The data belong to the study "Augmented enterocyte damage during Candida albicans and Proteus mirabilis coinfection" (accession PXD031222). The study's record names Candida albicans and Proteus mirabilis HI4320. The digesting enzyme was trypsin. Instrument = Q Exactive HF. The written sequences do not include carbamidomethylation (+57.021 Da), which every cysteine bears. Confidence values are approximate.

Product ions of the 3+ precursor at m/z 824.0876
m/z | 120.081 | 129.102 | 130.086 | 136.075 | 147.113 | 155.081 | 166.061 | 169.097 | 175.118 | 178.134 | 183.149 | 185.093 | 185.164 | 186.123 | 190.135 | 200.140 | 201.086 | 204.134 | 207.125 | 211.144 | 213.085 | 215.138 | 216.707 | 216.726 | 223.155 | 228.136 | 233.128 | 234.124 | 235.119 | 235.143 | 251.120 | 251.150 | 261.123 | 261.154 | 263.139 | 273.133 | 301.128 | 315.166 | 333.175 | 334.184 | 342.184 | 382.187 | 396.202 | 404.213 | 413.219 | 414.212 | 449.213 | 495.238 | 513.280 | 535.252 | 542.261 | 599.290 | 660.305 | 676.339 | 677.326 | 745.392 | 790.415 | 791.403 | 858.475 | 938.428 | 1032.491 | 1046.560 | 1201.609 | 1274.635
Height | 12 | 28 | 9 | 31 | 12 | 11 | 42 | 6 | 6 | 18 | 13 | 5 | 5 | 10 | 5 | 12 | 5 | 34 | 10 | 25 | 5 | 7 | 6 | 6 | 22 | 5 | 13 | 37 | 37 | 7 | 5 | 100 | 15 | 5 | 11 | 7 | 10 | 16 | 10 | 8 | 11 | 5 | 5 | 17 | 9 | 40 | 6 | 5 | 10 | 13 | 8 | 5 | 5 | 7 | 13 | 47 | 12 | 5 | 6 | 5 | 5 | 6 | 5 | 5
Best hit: LHYVYPYPHVDEVIPLMAEGK - 0.99
Mods: none; Elemental formula: C117H172N26O31S; Theoretical neutral mass: 2469.2403 Da; Error: +0.3 ppm; Cleavages seen: 12 of 20; Observed mass: 2469.241 Da
Annotated peaks: 129.102 [y1-18], 130.086 [y1-17], 136.075 [imm. Y], 147.113 [y1], 183.149 [internal IP-28], 186.123 [y2-18], 201.086 [internal AE], 204.134 [y2], 207.125 [internal PH-28], 211.144 [internal IP], 223.155 [a2], 233.128 [internal YP-28], 235.119 [internal PH], 235.143 [internal YV-28], 251.150 [b2], 261.123 [internal YP], 263.139 [internal YV], 273.133 [internal HY-28], 301.128 [internal HY], 315.166 [y3-18], 333.175 [y3], 334.184 [internal PHV], 342.184 [internal PLM], 396.202 [b3-18], 404.213 [y4], 413.219 [internal PLMA], 414.212 [b3], 449.213 [internal PHVD], 513.280 [b4], 535.252 [y5], 542.261 [internal PLMAE], 676.339 [b5], 677.326 [internal PHVDEV], 745.392 [y7], 858.475 [y8], 1201.609 [y11]